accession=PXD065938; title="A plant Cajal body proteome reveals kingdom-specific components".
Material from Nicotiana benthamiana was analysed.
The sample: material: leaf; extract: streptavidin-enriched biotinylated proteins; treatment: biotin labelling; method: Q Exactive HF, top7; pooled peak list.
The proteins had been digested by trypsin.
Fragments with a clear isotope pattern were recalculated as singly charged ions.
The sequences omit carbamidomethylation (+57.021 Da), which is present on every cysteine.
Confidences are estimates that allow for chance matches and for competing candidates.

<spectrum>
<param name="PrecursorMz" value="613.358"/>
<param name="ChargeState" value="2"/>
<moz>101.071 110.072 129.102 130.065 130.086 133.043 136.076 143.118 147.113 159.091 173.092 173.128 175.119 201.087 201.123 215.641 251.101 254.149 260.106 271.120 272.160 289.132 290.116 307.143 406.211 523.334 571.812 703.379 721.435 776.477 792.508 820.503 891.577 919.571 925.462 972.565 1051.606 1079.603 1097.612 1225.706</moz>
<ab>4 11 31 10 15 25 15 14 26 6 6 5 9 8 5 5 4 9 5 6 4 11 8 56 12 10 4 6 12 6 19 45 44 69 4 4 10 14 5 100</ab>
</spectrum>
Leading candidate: [+26.0157]-GGIIRPTVVCK
Confidence: moderate, 80%
Could also be: -
Matched peaks: {"y1": 147.11, "y2": 307.14, "y3": 406.21, "y6": 703.38, "y8": 972.57, "b3": 254.15, "b5": 523.33, "b7": 721.44, "b8": 820.50, "b9": 919.57, "b10": 1079.60, "y1-H2O": 129.10, "y1-NH3": 130.09, "y2-H2O": 289.13, "y2-NH3": 290.12, "a8": 792.51, "a9": 891.58, "a10": 1051.61, "p": 1225.71, "TV-CO internal": 173.13, "TV internal": 201.12, "VC internal": 260.11, "imm C(cam)": 133.04}